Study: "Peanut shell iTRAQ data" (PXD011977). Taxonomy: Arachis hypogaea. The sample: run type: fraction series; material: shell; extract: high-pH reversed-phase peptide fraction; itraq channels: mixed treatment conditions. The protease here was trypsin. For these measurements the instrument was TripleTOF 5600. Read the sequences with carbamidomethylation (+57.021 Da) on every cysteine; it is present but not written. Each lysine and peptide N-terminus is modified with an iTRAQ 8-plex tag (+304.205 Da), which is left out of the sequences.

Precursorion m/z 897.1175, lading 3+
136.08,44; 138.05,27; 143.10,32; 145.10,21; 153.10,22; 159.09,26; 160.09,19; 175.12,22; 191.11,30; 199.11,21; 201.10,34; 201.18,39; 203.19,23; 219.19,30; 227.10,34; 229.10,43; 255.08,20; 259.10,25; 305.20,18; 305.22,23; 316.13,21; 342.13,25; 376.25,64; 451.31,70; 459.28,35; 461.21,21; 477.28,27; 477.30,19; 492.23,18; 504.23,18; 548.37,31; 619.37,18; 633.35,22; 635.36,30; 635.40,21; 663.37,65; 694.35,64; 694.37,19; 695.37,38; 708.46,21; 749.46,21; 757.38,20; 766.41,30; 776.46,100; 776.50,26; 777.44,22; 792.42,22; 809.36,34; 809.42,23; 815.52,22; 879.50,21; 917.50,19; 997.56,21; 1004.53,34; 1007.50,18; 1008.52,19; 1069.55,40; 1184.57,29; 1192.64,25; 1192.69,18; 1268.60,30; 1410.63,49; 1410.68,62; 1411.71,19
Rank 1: ATWIPMFQPEDFIDYGELGR
Posterior probability: 90%
Modified residues: only the fixed ones; Monoisotopic mass: 2688.3201 Da; Mass error: +3.9 ppm; Explained intensity: 28%; Neutral mass: 2688.331 Da
Matched peaks:
m/z 136.08: Y immonium
m/z 159.09: W immonium
m/z 175.12: y1
m/z 376.25: b1
m/z 459.28: b2-18
m/z 477.30: b2
m/z 504.23: int. PMFQ
m/z 663.37: b3
m/z 694.35: y6
m/z 776.46: b4
m/z 1184.57: y10
m/z 1410.63: y12